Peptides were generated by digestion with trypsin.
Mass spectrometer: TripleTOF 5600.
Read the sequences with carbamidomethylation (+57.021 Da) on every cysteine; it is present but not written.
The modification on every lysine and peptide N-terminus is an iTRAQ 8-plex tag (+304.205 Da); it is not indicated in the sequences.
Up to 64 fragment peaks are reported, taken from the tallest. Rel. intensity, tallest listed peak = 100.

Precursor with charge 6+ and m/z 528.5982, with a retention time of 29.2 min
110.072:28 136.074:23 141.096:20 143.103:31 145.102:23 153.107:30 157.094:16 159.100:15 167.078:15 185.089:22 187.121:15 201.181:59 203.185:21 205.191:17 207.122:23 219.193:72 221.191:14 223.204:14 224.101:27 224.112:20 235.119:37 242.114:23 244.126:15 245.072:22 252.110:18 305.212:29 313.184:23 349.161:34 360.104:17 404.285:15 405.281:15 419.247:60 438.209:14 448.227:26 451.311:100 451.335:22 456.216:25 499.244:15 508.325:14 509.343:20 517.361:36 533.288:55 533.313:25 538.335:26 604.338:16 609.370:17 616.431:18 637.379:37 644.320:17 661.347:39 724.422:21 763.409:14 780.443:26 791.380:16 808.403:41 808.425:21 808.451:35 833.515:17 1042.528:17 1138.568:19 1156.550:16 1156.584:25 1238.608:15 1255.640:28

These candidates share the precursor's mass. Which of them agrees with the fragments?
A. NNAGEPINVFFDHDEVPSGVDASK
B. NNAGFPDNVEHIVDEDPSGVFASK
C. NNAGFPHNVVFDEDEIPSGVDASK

Chosen: C (NNAGFPHNVVFDEDEIPSGVDASK). For the b and y ions, the match counts are 8 for A, 9 for B and 12 for C.

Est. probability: 0.99
Ions assigned: y1 451.311 | y2 538.335 | y3 609.370 | y4 724.422 | b1 419.247 | b2 533.288 | b3 604.338 | b4 661.347 | b5 808.425 | b7 1042.528 | b8 1156.584 | b9 1255.640 | b4-NH3 644.320 | b5-NH3 791.380 | b8-H2O 1138.568 | b9-NH3 1238.608 | internal-PSG-H2O 224.101 | internal-PSG 242.114 | internal-SGV 244.126 | internal-NVV 313.184 | internal-PHN 349.161 | internal-DED 360.104 | internal-PHNV 448.227 | imm(H) 110.072 | intact tag 305.212